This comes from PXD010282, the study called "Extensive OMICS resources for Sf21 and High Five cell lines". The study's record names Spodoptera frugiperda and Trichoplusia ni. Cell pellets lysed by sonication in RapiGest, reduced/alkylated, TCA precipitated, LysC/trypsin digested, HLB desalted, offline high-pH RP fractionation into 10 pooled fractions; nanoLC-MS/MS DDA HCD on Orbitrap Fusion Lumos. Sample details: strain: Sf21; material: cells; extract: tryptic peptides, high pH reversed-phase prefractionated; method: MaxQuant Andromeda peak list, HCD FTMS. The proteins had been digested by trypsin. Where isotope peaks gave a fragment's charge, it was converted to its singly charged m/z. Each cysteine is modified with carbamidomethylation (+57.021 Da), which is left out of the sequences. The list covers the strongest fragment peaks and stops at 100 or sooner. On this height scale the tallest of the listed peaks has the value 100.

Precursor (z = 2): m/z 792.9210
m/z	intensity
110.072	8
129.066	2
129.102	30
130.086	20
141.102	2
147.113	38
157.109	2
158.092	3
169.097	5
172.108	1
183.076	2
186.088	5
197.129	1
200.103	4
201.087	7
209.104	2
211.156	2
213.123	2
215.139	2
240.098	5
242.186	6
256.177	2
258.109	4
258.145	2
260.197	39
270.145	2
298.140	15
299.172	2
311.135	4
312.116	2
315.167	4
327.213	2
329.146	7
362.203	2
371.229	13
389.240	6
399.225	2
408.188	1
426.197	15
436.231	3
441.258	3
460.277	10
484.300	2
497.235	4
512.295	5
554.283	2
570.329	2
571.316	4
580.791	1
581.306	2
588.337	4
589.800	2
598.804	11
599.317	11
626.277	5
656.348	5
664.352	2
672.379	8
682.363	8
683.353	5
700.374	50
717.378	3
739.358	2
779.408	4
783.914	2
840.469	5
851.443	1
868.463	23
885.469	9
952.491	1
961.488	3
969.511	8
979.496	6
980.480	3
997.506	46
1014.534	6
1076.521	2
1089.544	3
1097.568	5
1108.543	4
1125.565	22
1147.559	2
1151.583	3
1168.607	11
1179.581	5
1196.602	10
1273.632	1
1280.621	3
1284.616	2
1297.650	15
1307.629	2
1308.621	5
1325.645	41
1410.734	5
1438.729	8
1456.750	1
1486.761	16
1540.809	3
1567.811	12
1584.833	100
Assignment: RVANASTPAEQAELK
Certainty: 99%
Close rivals: none
Modifications: none; Calculated monoisotopic mass: 1583.8267 Da; Share of listed intensity explained: 84%; Residues the ladder does not order: R1-V2, S6-T7, P8-A9
Peak labels: 1584.833 = precursor | 700.374 = b7 | 997.506 = b10 | 1325.645 = b13 | 260.197 = y2 | 147.113 = y1 | 129.102 = y1-H2O | 868.463 = b9 | 1125.565 = b11 | 130.086 = y1-NH3 | 1297.650 = a13 | 298.140 = PAE internal | 426.197 = PAEQ internal | 371.229 = y3-H2O | 1168.607 = a12 | 598.804 = b12++ | 460.277 = y4 | 1196.602 = b12 | 885.469 = y8 | 1438.729 = b14 | 672.379 = a7 | 682.363 = b7-H2O | 969.511 = a10 | 329.146 = AEQ internal | 201.087 = AE internal | 389.240 = y3 | 242.186 = y2-H2O | 979.496 = b10-H2O | 186.088 = AN internal | 169.097 = PA internal | 840.469 = a9 | 1179.581 = b12-NH3 | 1410.734 = y14-H2O | 626.277 = PAEQAE internal | 683.353 = b7-NH3 | 512.295 = b5 | 1097.568 = a11 | 240.098 = EQ-H2O internal | 1308.621 = b13-NH3 | 311.135 = AEQ-H2O internal | 588.337 = y5 | 200.103 = QA internal | 258.109 = EQ internal | 1108.543 = b11-NH3 | 497.235 = PAEQA internal | 441.258 = b4 | 717.378 = y6 | 158.092 = AN-CO internal | 980.480 = b10-NH3 | 327.213 = b3 | 783.914 = precursor-H2O++ | 589.800 = b12-H2O++ | 141.102 = PA-CO internal | 270.145 = TPA internal | 256.177 = b2 | 1307.629 = b13-H2O | 183.076 = AE-H2O internal | 570.329 = y5-H2O | 484.300 = a5 | 554.283 = b11-H2O++ | 851.443 = b9-NH3 | 172.108 = QA-CO internal